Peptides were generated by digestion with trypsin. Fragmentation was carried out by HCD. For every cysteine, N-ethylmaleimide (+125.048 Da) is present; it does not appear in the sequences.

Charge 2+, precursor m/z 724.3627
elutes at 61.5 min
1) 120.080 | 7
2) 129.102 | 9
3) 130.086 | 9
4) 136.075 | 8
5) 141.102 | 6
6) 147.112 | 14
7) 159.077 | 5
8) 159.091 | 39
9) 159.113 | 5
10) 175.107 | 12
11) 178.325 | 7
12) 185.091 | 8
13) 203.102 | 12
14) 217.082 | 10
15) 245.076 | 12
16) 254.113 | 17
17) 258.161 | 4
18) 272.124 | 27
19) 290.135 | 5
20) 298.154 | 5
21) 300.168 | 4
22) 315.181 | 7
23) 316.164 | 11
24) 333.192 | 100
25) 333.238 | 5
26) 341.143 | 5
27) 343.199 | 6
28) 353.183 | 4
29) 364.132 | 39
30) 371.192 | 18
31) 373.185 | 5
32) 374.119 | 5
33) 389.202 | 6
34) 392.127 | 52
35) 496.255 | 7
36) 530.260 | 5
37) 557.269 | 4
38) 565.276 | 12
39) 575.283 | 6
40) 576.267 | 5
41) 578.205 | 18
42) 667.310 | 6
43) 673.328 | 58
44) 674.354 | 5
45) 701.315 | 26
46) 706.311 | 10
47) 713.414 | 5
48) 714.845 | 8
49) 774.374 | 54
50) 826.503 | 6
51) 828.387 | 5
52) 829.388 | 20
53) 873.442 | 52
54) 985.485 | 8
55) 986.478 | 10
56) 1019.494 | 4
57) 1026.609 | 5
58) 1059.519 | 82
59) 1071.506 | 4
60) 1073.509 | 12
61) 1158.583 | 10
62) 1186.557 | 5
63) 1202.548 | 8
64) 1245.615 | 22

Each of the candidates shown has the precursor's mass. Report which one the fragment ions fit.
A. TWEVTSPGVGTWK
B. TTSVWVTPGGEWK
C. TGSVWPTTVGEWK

B. Matching the b and y ions to the spectrum gives 2 for A, 16 for B and 4 for C.

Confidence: very high
Peak assignments: 129.102 is y1-H2O | 130.086 is y1-NH3 | 147.112 is y1 | 159.091 is immonium W | 175.107 is a2 | 185.091 is b2-H2O | 203.102 is b2 | 272.124 is b3-H2O | 290.135 is b3 | 315.181 is y2-H2O | 316.164 is y2-NH3 | 333.192 is y2 | 341.143 is PGGE internal | 371.192 is b4-H2O | 373.185 is SVW internal | 389.202 is b4 | 530.260 is y9²⁺ | 557.269 is b5-H2O | 575.283 is b5 | 576.267 is y5 | 673.328 is y6 | 674.354 is b6 | 774.374 is y7 | 873.442 is y8 | 986.478 is b10 | 1059.519 is y9 | 1158.583 is y10 | 1245.615 is y11